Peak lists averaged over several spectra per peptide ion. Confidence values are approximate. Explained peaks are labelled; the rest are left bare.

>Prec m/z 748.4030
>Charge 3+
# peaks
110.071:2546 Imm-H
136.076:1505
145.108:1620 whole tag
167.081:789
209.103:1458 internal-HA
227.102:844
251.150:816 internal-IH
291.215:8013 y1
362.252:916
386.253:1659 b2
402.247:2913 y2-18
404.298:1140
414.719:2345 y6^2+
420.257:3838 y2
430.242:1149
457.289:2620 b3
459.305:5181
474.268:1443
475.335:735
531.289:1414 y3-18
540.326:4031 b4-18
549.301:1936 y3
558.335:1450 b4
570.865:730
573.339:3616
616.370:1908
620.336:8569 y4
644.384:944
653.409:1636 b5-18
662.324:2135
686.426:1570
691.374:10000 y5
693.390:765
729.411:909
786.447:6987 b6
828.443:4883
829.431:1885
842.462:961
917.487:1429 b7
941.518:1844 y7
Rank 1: [iTRAQ4plex]-LQATLDMQSGIIHAAEEK[iTRAQ4plex] 0.99
Molecular formula: C91[13C]6H163N25[15N]2O31S | Theoretical neutral mass: 2242.1871 Da | Matched intensity: 66%

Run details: This sample is of Plasmodium falciparum origin. The technique used to fragment the peptides was HCD.